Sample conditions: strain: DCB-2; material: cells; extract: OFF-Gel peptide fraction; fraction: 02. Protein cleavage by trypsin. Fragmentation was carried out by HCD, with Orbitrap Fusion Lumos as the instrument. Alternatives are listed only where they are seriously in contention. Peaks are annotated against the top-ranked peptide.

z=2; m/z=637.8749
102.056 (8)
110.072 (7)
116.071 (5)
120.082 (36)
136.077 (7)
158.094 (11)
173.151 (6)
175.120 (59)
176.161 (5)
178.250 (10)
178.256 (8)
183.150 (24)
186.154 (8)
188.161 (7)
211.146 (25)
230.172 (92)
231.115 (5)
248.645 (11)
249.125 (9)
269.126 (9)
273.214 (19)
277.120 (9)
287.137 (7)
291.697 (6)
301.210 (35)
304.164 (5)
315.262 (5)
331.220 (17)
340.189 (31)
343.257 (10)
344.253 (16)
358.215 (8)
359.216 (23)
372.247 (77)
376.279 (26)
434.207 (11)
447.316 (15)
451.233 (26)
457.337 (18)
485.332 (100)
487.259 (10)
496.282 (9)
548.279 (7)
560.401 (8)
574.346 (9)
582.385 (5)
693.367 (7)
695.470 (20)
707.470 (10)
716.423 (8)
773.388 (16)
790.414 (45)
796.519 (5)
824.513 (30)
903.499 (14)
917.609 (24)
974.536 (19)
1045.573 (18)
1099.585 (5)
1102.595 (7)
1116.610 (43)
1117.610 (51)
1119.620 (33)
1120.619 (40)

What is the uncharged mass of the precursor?
1273.735 Da, where the mass equals 2 times (m/z − 1.00728).

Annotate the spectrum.
175.120 y1+ | 304.164 y2+ | 451.233 y3+ | 693.367 y5+ | 790.414 y6+ | 903.499 y7+ | 974.536 y8+ | 301.210 b1+ | 372.247 b2+ | 485.332 b3+ | 582.385 b4+ | 695.470 b5+ | 824.513 b6+ | 158.094 y1-NH3+ | 287.137 y2-NH3+ | 434.207 y3-NH3+ | 773.388 y6-NH3+ | 273.214 a1+ | 344.253 a2+ | 457.337 a3+ | 796.519 a6+ | 183.150 internal IP-CO | 211.146 internal IP | 249.125 internal Q(deam)F-CO | 277.120 internal Q(deam)F | 340.189 internal PLQ(deam) | 487.259 internal PLQ(deam)F | 102.056 Imm-E | 120.082 Imm-F | 230.172 intact tag

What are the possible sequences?
1. (tmt)-AAIPLQ(deam)FER, confident

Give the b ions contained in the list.
b1, b2, b3, b4, b5 and b6.

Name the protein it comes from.
Flotillin-like protein FloA (floA, B8FYJ9), residues 103 to 111.